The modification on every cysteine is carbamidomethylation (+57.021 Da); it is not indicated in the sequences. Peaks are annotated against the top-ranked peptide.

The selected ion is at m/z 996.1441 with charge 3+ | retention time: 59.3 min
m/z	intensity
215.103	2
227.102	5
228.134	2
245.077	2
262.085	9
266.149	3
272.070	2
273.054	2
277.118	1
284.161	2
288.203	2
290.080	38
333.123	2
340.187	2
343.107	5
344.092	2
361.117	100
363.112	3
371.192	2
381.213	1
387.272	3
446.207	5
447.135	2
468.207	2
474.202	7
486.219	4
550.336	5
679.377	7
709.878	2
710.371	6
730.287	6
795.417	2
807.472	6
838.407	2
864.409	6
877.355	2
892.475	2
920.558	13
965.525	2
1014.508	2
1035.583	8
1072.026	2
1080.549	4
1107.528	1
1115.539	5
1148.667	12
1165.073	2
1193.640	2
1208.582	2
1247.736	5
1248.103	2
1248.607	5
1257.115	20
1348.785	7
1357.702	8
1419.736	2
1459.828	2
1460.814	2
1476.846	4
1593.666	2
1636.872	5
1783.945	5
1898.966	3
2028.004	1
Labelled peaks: 288.203: y2 | 387.272: y3 | 550.336: y4 | 679.377: y5 | 807.472: y6 | 920.558: y7 | 1035.583: y8 | 1148.667: y9 | 1247.736: y10 | 1348.785: y11 | 1476.846: y12 | 1636.872: y13 | 1783.945: y14 | 892.475: y14(2+) | 1898.966: y15 | 2028.004: y16 | 1014.508: y16(2+) | 1072.026: y17(2+) | 1115.539: y18(2+) | 1165.073: y19(2+) | 1208.582: y20(2+) | 1257.115: y21(2+) | 290.080: b2 | 361.117: b3 | 474.202: b4 | 1459.828: y12-17 | 1248.103: y21-18(2+) | 1248.607: y21-17(2+) | 272.070: b2-18 | 343.107: b3-18 | 262.085: a2 | 333.123: a3 | 446.207: a4 | 245.077: DE internal | 266.149: PSV-18 internal | 284.161: PSV internal | 371.192: PSVS internal | 447.135: SDED internal | 486.219: PSVSD internal
Assignment: CEALPSVSDEDFCQTVLDLKEYVIR (near certain)
PTMs: only the fixed ones
Chemical formula: C129H204N32O45S2
Bonds covered: 22 of 24
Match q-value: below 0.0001
From protein: Anthranilate synthase component 1 (trpE, B6EJA7)
Protein positions: 255-279
Taxon: Aliivibrio salmonicida
Neutral mass: 2985.410 Da

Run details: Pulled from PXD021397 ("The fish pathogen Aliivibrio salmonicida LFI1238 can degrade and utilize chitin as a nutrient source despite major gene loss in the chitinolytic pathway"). Sample organism: Aliivibrio salmonicida LFI1238. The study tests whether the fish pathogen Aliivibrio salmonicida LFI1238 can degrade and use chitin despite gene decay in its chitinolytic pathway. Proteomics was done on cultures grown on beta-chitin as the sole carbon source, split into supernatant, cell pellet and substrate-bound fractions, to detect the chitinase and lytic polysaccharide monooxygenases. Digestion enzyme: trypsin. Instrument and fragmentation method: Q Exactive, HCD.